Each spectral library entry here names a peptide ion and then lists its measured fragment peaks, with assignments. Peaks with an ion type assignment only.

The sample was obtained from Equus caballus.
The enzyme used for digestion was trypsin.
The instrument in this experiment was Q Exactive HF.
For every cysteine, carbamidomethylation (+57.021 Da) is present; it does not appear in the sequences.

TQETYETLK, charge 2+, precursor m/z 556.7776
130.087 : 176 <y1-NH3>
136.076 : 971 <imm(Y)>
147.113 : 706 <y1>
212.104 : 153 <b2-H2O>
213.088 : 570 <b2-NH3>
230.115 : 1000 <b2>
237.125 : 136 <TY-CO internal>
242.186 : 128 <y2-H2O>
260.198 : 209 <y2>
265.118 : 161 <TY internal>
293.113 : 192 <YE internal>
342.128 : 114 <b3-NH3>
359.158 : 138 <b3>
361.246 : 740 <y3>
376.151 : 442 <ETY-H2O internal>
394.162 : 229 <ETY internal>
490.289 : 220 <y4>
606.243 : 244 <b5-NH3>
653.351 : 472 <y5>
754.399 : 277 <y6>
865.427 : 174 <y7-H2O>
883.441 : 982 <y7>
How sure: 99%